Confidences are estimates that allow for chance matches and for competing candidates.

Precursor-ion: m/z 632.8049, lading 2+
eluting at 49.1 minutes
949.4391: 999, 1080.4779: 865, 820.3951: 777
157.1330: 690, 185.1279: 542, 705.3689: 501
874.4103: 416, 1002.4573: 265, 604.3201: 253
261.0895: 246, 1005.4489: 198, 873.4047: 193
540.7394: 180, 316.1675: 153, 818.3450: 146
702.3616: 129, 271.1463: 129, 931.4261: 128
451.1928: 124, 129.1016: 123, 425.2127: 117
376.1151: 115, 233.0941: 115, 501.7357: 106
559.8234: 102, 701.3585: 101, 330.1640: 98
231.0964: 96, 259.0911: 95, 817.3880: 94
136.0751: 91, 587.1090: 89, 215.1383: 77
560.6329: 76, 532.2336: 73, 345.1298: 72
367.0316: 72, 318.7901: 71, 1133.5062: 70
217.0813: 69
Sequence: ALMEDTGRQML
Confidence: 0.99
Mods: none; Monoisotopic mass: 1263.5951 Da; Mass error: +0.1 ppm; Bond coverage: 8 of 10; Taxon: Homo sapiens; Precursor neutral mass: 1263.595 Da; Order not shown by the fragments: A1-L2, G7-R8
Ion assignments:
949.4391: 999 <y8>, 1080.4779: 865 <y9>, 820.3951: 777 <y7>
157.1330: 690 <a2>, 185.1279: 542 <b2>, 705.3689: 501 <y6>
874.4103: 416 <b8>, 1002.4573: 265 <b9>, 604.3201: 253 <y5>
261.0895: 246 <int ME>, 1005.4489: 198 <unknown>, 873.4047: 193 <unknown>
540.7394: 180 <y9^2+>, 316.1675: 153 <b3>, 818.3450: 146 <unknown>
702.3616: 129 <unknown>, 271.1463: 129 <unknown>, 931.4261: 128 <y8-18>
451.1928: 124 <unknown>, 129.1016: 123 <unknown>, 425.2127: 117 <unknown>
376.1151: 115 <int MED>, 233.0941: 115 <int ME-28>, 501.7357: 106 <b9^2+>
559.8234: 102 <unknown>, 701.3585: 101 <unknown>, 330.1640: 98 <unknown>
231.0964: 96 <unknown>, 259.0911: 95 <unknown>, 817.3880: 94 <unknown>
136.0751: 91 <unknown>, 587.1090: 89 <unknown>, 215.1383: 77 <unknown>
560.6329: 76 <unknown>, 532.2336: 73 <y9-17^2+>, 345.1298: 72 <unknown>
367.0316: 72 <unknown>, 318.7901: 71 <unknown>, 1133.5062: 70 <b10>
217.0813: 69 <int DT>

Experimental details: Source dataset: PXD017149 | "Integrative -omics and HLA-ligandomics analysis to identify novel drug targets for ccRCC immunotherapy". The sample analysed here came from Homo sapiens. Experimental condition: material: tumor tissue; clinical group: clear cell renal cell carcinoma; extract: HLA class I peptides (W6/32 immunoprecipitation). Data were acquired on peptides that had not been treated with a protease. Spectra from LTQ Orbitrap, fragmentation method HCD.